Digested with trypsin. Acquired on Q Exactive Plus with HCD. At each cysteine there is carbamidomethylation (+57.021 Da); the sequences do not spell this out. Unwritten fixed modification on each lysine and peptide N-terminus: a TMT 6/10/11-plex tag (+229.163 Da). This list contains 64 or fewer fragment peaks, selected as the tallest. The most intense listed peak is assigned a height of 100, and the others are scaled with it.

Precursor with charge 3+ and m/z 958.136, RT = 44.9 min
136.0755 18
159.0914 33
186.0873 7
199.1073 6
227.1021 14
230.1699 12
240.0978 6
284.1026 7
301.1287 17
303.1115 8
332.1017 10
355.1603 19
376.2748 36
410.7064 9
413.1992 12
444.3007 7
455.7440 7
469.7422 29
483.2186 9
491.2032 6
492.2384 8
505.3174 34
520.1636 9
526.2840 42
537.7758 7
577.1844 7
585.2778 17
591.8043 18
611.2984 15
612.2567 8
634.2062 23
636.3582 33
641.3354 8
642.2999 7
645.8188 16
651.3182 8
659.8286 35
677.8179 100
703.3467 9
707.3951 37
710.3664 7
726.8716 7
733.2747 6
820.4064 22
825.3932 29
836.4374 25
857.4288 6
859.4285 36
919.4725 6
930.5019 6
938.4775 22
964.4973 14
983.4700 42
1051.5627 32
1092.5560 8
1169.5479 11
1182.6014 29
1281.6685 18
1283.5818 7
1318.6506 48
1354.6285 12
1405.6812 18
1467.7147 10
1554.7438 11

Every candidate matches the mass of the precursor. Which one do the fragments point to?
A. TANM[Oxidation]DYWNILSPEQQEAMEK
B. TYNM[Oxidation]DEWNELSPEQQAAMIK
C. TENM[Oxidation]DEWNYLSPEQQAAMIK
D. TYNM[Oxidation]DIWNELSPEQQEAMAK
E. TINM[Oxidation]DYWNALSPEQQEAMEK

TINM[Oxidation]DYWNALSPEQQEAMEK, labeled E.

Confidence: secure, 99%
Interpreted peaks: 136.0755 is immonium Y | 159.0914 is immonium W | 186.0873 is internal NA | 199.1073 is internal PE-CO | 227.1021 is internal PE | 230.1699 is intact tag | 301.1287 is internal WN | 355.1603 is internal PEQ | 376.2748 is y1 | 444.3007 is b2 | 483.2186 is internal PEQQ | 505.3174 is y2 | 537.7758 is y7-H2O++ | 611.2984 is y8++ | 636.3582 is y3 | 651.3182 is y9-NH3++ | 659.8286 is y9++ | 703.3467 is y10++ | 707.3951 is y4 | 820.4064 is b5 | 836.4374 is y5 | 919.4725 is b6-CH4SO | 964.4973 is y6 | 983.4700 is b6 | 1092.5560 is y7 | 1169.5479 is b7 | 1283.5818 is b8 | 1318.6506 is y9 | 1354.6285 is b9 | 1405.6812 is y10 | 1467.7147 is b10 | 1554.7438 is b11